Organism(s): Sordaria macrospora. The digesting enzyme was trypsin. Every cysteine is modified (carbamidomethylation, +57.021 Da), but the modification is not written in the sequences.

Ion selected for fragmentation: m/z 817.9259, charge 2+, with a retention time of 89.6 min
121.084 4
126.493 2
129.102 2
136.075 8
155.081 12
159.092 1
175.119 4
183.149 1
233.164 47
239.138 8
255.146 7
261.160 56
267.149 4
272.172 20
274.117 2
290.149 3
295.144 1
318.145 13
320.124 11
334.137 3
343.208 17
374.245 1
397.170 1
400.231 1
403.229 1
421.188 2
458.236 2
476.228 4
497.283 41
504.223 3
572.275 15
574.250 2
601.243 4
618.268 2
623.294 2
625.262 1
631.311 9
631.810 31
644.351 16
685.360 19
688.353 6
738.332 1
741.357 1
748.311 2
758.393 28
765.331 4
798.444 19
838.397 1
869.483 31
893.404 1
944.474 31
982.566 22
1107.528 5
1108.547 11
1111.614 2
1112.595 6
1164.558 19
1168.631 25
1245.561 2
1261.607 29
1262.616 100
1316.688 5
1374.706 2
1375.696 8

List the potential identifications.
FLLPGYWNFPQPR (confident, 99%)

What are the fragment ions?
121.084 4 ?
126.493 2 ?
129.102 2 ?
136.075 8 imm. Y
155.081 12 int. PG
159.092 1 imm. W
175.119 4 y1
183.149 1 ?
233.164 47 a2
239.138 8 ?
255.146 7 y2-NH3
261.160 56 b2
267.149 4 ?
272.172 20 y2
274.117 2 ?
290.149 3 ?
295.144 1 ?
318.145 13 int. PGY
320.124 11 ?
334.137 3 ?
343.208 17 ?
374.245 1 b3
397.170 1 ?
400.231 1 y3
403.229 1 ?
421.188 2 ?
458.236 2 ?
476.228 4 ?
497.283 41 y4
504.223 3 int. PGYW
572.275 15 ?
574.250 2 ?
601.243 4 ?
618.268 2 int. PGYWN
623.294 2 ?
625.262 1 ?
631.311 9 y10++
631.810 31 ?
644.351 16 y5
685.360 19 ?
688.353 6 ?
738.332 1 ?
741.357 1 ?
748.311 2 ?
758.393 28 y6
765.331 4 int. PGYWNF
798.444 19 ?
838.397 1 ?
869.483 31 ?
893.404 1 ?
944.474 31 y7
982.566 22 ?
1107.528 5 y8
1108.547 11 ?
1111.614 2 ?
1112.595 6 ?
1164.558 19 y9
1168.631 25 ?
1245.561 2 ?
1261.607 29 y10
1262.616 100 ?
1316.688 5 ?
1374.706 2 y11
1375.696 8 ?
Likely interfering peptide: GDFFGELALLNDAPR (2+), giving b3 320.124, y3 343.208, y4 458.236, y5 572.275, y6 685.360, y7 798.444, y8 869.483, y9 982.566, y10 1111.614, y11 1168.631